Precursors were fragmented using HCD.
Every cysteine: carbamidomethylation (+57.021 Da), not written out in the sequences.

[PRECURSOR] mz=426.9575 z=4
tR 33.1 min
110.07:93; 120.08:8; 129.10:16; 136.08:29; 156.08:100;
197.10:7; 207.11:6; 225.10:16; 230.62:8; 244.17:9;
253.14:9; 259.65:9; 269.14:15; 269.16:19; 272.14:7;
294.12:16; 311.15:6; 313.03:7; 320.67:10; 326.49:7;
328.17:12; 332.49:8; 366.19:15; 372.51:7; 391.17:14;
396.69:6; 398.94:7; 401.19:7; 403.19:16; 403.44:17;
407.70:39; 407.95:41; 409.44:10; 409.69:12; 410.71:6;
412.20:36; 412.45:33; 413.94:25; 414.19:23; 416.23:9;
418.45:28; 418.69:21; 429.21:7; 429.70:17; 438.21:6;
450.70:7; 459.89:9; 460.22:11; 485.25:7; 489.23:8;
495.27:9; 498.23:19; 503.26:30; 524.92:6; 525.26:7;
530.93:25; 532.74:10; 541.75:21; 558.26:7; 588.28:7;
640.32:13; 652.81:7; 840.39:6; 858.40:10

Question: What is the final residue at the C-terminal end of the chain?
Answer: Histidine, written H.

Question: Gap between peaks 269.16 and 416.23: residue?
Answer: The peaks are 147.07 apart, matching phenylalanine (F) with residue mass 147.07.

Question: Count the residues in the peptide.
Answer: Its length is 15 residues.

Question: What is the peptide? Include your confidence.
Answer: NGRPPTSHSMHSFLH
Match probability: 0.99

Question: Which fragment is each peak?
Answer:
ion	m/z
y1	156.08
y2	269.16
y3	416.23
y4	503.26
y5	640.32
y5++	320.67
y7	858.40
y7++	429.70
y8++	498.23
y8+++	332.49
y9++	541.75
y12+++	459.89
y14+++	530.93
b3	328.17
y4-H2O	485.25
y7-H2O	840.39
y8-H2O++	489.23
y9-H2O++	532.74
b3-NH3	311.15
internal SH-CO	197.10
internal SH	225.10
immonium H	110.07
immonium F	120.08
y12+++ M+1	460.22

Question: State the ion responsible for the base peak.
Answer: The signal at m/z 156.08 is annotated y1: the last residue (H), charge 1+.

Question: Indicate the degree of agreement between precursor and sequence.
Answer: The error is +3.4 ppm, given a calculated m/z of 426.9560.